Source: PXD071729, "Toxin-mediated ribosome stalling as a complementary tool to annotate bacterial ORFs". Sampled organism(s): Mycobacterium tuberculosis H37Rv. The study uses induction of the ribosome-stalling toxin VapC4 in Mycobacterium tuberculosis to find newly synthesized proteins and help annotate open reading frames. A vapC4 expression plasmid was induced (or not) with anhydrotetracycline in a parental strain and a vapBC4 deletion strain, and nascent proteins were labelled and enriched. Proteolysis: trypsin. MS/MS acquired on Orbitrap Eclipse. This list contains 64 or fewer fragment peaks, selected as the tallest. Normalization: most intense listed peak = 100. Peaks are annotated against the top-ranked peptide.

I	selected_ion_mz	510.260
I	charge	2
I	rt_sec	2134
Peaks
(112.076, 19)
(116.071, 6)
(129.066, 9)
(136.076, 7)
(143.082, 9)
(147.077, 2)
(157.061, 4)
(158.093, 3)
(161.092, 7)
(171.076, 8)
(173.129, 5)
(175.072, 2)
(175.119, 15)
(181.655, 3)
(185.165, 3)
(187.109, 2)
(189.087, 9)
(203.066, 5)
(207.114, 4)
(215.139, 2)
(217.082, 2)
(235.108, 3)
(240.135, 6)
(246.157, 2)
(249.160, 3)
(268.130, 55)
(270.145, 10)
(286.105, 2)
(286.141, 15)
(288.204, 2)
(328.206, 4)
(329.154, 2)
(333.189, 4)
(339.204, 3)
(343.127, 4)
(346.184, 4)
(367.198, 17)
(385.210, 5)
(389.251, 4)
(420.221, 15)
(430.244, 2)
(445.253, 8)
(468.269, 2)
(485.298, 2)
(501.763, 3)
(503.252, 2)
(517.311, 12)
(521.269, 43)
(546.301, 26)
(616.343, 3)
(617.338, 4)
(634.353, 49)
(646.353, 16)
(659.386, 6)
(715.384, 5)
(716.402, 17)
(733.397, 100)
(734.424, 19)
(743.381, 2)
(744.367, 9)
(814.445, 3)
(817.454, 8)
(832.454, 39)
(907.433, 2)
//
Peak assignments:
m/z 175.119: y1
m/z 346.184: y3
m/z 445.253: y4
m/z 546.301: y5
m/z 659.386: y6
m/z 716.402: y7
m/z 817.454: y8
m/z 203.066: b2
m/z 158.093: y1-NH3
m/z 329.154: y3-NH3
m/z 286.105: b3-H2O
m/z 343.127: b4-H2O
m/z 175.072: a2
Suggested sequence: SDTGLTVNGR (almost certain)
Chemical formula: C40H70N14O17; Cleavages seen: 7 of 9; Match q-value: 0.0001; Measured neutral mass: 1018.505 Da
Looks chimeric with: STVSEQTLR [z=2] - b2 189.087, y2 288.204, y3 389.251, y4 517.311, y5 646.353, y7 832.454